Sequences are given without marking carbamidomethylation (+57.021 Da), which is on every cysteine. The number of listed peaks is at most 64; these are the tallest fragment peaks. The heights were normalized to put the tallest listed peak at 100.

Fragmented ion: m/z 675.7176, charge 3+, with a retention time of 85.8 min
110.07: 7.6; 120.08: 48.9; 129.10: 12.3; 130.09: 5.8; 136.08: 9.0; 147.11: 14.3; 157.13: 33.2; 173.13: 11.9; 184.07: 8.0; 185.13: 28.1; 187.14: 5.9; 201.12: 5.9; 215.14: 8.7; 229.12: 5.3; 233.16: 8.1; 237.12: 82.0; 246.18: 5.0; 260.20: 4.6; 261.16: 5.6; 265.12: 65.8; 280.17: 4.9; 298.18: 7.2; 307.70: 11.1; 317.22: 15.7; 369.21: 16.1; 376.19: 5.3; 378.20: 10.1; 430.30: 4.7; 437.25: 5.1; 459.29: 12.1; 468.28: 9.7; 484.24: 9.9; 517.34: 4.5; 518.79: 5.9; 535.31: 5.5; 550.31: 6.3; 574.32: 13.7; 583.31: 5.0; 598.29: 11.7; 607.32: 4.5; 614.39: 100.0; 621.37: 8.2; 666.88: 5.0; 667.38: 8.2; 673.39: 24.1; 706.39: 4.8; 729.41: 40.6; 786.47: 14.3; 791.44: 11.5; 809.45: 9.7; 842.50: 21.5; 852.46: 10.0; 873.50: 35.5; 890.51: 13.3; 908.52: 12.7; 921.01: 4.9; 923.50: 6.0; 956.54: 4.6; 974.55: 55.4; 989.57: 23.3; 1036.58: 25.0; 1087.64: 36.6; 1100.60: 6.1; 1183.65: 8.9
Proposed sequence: LASVLHSTVQFLDPSIAVK (almost certain)
Mods: none; Theoretical neutral mass: 2024.1306 Da; Intensity explained: 56%; Backbone bonds with an ion: 14 of 18; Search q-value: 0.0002; Source protein: Eukaryotic translation initiation factor 3 subunit A (TIF32, A0A0F7SLV8); Location: 548-566
Assignments: 110.07 is imm(H), 120.08 is imm(F), 129.10 is y1-H2O, 130.09 is y1-NH3, 147.11 is y1, 157.13 is a2, 173.13 is internal-TV-CO, 185.13 is b2, 201.12 is internal-TV, 229.12 is internal-LD, 233.16 is internal-FL-CO, 246.18 is y2, 261.16 is internal-FL, 280.17 is internal-PSI-H2O, 298.18 is internal-PSI, 307.70 is y6(2+), 317.22 is y3, 369.21 is internal-PSIA, 376.19 is internal-FLD, 430.30 is y4, 437.25 is internal-SVLH, 468.28 is internal-PSIAV, 517.34 is y5, 518.79 is b10(2+), 550.31 is y10-H2O(2+), 614.39 is y6, 621.37 is b6, 729.41 is y7, 791.44 is b8-H2O, 809.45 is b8, 842.50 is y8, 890.51 is b9-H2O, 908.52 is b9, 921.01 is y17(2+), 956.54 is y18(2+), 989.57 is y9, 1036.58 is b10, 1100.60 is y10-NH3, 1183.65 is b11
Probable second peptide in the scan: TYLTSLVDAQLK, charge 2, m/z 676.38; its peaks: 260.20 is y2, 265.12 is b2, 378.20 is b3, 459.29 is y4, 574.32 is y5, 673.39 is y6, 786.47 is y7, 873.50 is y8, 974.55 is y9, 1087.64 is y10

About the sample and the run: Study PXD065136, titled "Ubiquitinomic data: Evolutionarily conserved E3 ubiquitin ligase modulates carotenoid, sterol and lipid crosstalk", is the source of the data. The sample was sourced from Phaffia rhodozyma. Conditions of this sample: strain: CBS 6938; material: cells; time: 12 h culture; extract: K-ε-GG ubiquitin remnant peptide enrichment. The protease here was trypsin. Acquisition details: instrument Q Exactive HF-X, fragmentation HCD.